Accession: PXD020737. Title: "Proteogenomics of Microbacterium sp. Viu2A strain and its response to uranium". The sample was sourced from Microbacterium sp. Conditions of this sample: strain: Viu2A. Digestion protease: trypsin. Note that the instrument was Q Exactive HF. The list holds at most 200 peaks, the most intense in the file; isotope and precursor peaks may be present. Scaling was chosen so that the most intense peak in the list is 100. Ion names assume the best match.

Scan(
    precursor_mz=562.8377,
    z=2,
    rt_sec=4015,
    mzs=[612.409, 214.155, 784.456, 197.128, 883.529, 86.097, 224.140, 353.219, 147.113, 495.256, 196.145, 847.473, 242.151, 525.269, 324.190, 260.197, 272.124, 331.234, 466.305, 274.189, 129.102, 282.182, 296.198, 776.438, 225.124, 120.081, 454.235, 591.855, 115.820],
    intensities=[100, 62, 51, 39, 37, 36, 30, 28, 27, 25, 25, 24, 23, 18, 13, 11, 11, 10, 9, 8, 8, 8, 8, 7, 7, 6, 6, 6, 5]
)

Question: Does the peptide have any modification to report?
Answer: No, nothing to report.

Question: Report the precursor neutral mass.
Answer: 1123.661 Da, where the mass equals 2 times (m/z − 1.00728).

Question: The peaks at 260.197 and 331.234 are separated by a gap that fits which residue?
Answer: The spacing of 71.037 matches alanine (A), whose residue mass is 71.037.

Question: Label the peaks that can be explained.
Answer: 86.097 is imm L/I, 129.102 is y1-H2O, 147.113 is y1, 214.155 is a2, 224.140 is b2-H2O, 225.124 is b2-NH3, 242.151 is b2, 260.197 is y2, 272.124 is int. VGD, 282.182 is int. PAL, 324.190 is b3-NH3, 331.234 is y3, 353.219 is int. PALA, 466.305 is int. PALAI, 495.256 is b5-H2O, 612.409 is y6, 776.438 is b8-H2O, 784.456 is y8, 847.473 is b9-H2O, 883.529 is y9

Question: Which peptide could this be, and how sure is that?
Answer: QLVGDPALAIK [very strong]

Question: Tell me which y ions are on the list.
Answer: y1, y2, y3, y6, y8 and y9.

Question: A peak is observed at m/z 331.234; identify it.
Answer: The signal at m/z 331.234 corresponds to y3, namely the last 3 residues (AIK), charge 1+.